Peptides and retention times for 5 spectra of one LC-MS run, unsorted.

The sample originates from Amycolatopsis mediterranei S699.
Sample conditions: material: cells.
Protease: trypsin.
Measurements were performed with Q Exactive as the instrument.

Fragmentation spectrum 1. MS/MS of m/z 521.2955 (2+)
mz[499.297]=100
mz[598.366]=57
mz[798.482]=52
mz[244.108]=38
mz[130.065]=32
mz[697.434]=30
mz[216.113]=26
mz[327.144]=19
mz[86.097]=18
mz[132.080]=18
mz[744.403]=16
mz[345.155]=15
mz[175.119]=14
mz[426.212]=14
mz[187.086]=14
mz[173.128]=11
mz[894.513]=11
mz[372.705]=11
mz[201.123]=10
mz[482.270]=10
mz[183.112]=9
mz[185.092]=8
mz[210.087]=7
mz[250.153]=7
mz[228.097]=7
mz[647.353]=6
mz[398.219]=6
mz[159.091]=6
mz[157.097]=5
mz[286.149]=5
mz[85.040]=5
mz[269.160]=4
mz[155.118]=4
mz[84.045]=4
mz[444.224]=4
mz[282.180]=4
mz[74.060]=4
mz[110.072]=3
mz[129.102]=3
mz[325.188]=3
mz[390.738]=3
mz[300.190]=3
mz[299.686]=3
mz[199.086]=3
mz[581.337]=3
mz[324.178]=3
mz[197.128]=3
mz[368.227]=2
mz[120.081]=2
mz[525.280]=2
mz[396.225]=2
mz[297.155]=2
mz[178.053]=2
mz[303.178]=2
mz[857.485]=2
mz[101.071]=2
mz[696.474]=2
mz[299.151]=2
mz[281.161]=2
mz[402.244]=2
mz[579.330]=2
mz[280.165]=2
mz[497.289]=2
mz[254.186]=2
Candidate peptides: {"GWTVVPVQR": "99%"}
Matched peaks:
mz,ion
74.060,immonium T
84.045,immonium Q-NH3
101.071,immonium Q
159.091,immonium W
173.128,int. TV-CO
175.119,y1+
183.112,int. TV-H2O
197.128,int. VP
201.123,int. TV
216.113,a2+
244.108,b2+
250.153,y4++
282.180,int. TVV-H2O
286.149,y2-NH3+
299.686,y5++
300.190,int. TVV
303.178,y2+
325.188,int. PVQ
327.144,b3-H2O+
345.155,b3+
390.738,y7-H2O++
402.244,y3+
426.212,b4-H2O+
444.224,b4+
482.270,y4-NH3+
499.297,y4+
525.280,b5-H2O+
581.337,y5-NH3+
598.366,y5+
697.434,y6+
798.482,y7+
tR = 47.3 min

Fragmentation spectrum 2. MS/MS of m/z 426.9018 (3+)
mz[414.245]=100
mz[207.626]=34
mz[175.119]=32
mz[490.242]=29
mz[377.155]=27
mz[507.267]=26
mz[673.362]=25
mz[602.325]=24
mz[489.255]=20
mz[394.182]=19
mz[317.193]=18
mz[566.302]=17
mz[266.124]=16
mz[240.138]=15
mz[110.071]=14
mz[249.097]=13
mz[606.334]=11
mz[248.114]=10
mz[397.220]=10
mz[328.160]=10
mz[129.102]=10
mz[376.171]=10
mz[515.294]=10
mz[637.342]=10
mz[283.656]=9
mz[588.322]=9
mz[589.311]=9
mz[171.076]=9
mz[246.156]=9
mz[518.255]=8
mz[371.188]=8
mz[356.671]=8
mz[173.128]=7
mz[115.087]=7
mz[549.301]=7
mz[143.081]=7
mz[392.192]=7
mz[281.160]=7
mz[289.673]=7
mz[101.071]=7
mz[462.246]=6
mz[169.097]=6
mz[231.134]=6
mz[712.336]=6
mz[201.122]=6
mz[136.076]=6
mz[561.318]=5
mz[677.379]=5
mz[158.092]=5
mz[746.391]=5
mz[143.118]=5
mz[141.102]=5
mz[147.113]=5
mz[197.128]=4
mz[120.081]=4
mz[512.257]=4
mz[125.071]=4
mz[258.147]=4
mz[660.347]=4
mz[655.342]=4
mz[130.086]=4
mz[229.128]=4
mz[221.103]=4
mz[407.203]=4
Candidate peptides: {"QHQLVASTPAAR": "99%"}
Matched peaks:
mz,ion
101.071,a1+
110.071,immonium H
115.087,int. AA-CO
141.102,int. PA-CO
143.081,int. AA
158.092,y1-NH3+
169.097,int. PA
175.119,y1+
207.626,y4++
229.128,y2-NH3+
246.156,y2+
248.114,b2-H2O+
249.097,b2-NH3+
258.147,y5++
266.124,b2+
317.193,y3+
376.171,b3-H2O+
377.155,b3-NH3+
394.182,b3+
397.220,y4-NH3+
414.245,y4+
489.255,b4-H2O+
490.242,b4-NH3+
507.267,b4+
515.294,y5+
588.322,b5-H2O+
589.311,b5-NH3+
602.325,y6+
606.334,b5+
660.347,b6-NH3+
673.362,y7+
746.391,b7-H2O+
tR = 25.6 min

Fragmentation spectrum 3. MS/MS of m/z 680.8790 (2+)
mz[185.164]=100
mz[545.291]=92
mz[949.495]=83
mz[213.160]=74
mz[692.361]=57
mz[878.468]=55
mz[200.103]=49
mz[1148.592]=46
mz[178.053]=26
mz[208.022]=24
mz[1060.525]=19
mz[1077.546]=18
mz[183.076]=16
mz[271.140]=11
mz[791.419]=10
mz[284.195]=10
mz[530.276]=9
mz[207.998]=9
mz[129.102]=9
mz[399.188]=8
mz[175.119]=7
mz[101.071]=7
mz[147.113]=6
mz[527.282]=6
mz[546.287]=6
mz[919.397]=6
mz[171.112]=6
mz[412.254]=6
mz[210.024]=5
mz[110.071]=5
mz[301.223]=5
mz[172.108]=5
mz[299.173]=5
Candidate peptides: {"LVAQASVFPTAEK": "99%"}
Matched peaks:
mz,ion
101.071,immonium Q
129.102,y1-H2O+
147.113,y1+
171.112,int. VA
172.108,int. AQ-CO
185.164,a2+
200.103,int. AQ
213.160,b2+
271.140,int. AQA
284.195,b3+
299.173,int. VAQ
399.188,int. PTAE
412.254,b4+
527.282,y5-H2O+
530.276,y10-H2O++
545.291,y5+
692.361,y6+
791.419,y7+
878.468,y8+
949.495,y9+
1060.525,y10-NH3+
1077.546,y10+
1148.592,y11+
tR = 38.4 min

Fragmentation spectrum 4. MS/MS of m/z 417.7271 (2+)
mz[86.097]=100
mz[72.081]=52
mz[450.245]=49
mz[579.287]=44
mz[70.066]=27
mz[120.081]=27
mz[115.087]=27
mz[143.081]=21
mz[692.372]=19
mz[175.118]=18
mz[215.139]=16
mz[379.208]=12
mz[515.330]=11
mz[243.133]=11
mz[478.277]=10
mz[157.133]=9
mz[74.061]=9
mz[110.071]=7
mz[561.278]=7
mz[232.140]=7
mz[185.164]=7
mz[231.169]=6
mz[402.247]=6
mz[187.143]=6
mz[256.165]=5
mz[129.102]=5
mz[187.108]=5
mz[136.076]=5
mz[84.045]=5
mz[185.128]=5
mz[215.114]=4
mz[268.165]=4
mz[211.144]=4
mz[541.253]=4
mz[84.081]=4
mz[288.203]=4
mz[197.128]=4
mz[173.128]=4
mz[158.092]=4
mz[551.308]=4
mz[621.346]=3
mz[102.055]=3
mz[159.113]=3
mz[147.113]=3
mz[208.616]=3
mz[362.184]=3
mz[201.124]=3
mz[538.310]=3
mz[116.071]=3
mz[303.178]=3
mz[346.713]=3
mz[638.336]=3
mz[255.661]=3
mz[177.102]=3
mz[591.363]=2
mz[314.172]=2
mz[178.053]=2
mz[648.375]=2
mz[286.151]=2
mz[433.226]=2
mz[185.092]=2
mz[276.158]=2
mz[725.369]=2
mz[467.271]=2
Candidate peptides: {"AALEAFGR": "99%"}
Matched peaks:
mz,ion
84.045,immonium E-H2O
86.097,immonium L/I
102.055,immonium E
115.087,a2+
120.081,immonium F
143.081,b2+
157.133,int. AL-CO
158.092,y1-NH3+
175.118,y1+
185.128,int. AL
215.114,y2-NH3+
215.139,int. LE-CO
232.140,y2+
243.133,int. LE
256.165,b3+
314.172,int. ALE
362.184,y3-NH3+
379.208,y3+
450.245,y4+
561.278,y5-H2O+
579.287,y5+
692.372,y6+
Further peaks fit a co-eluting peptide: GRGPVATVLVQR (3+, m/z 418.25): y2+ 303.178, y3+ 402.247, b5+ 467.271, y4+ 515.330, b6+ 538.310
tR = 33.7 min

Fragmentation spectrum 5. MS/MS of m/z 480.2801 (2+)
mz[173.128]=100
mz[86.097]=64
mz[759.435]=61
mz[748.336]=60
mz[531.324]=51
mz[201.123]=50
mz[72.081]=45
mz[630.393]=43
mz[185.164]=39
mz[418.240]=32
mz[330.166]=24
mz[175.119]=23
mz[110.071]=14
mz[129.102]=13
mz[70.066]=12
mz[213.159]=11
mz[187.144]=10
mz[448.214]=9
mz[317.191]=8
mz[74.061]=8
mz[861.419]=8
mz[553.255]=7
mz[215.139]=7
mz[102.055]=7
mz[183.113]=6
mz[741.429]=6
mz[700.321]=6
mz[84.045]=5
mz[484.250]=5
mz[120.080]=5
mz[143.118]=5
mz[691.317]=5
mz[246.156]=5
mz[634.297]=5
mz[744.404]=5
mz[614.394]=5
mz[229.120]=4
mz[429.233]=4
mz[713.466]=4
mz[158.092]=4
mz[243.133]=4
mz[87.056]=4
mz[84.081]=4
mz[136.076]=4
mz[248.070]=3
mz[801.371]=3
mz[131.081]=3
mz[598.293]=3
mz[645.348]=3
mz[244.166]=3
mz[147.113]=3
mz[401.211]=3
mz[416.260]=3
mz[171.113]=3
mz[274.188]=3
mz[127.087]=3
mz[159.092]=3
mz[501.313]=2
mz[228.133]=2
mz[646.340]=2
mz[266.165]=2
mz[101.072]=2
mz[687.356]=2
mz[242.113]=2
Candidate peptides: {"SLEVITAAR": "99%"}
Matched peaks:
mz,ion
72.081,immonium V
74.061,immonium T
84.045,immonium E-H2O
86.097,immonium L/I
102.055,immonium E
158.092,y1-NH3+
173.128,a2+
175.119,y1+
183.113,b2-H2O+
187.144,int. IT-CO
201.123,b2+
215.139,int. IT
229.120,int. EV
243.133,int. LE
246.156,y2+
266.165,y5++
317.191,y3+
330.166,b3+
401.211,y4-NH3+
418.240,y4+
429.233,b4+
531.324,y5+
630.393,y6+
741.429,y7-H2O+
759.435,y7+
Further peaks fit a co-eluting peptide: VLGGWASDR (2+, m/z 480.75): b2+ 213.159, y4+ 448.214, y5+ 634.297, y6+ 691.317, y7+ 748.336, y8+ 861.419
tR = 34.6 min